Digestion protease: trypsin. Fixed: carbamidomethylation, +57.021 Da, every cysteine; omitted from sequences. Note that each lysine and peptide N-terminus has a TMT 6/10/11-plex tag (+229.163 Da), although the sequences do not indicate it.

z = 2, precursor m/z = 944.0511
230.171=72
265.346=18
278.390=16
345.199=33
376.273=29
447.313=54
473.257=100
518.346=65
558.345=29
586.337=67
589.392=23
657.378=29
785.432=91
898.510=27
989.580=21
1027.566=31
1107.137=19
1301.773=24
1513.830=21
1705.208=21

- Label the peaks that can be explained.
  376.27 -> y1 | 447.31 -> y2 | 518.35 -> y3 | 589.39 -> y4 | 989.58 -> y8 | 1301.77 -> y11 | 345.20 -> b1 | 473.26 -> b2 | 586.34 -> b3 | 657.38 -> b4 | 785.43 -> b5 | 898.51 -> b6 | 1027.57 -> b7 | 558.35 -> a3 | 230.17 -> intact tag

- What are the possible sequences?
  DQIAQLEASLAAAK - firm

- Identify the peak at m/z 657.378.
  Peak at m/z 657.378, assigned b4: the first 4 residues (DQIA), charge 1+.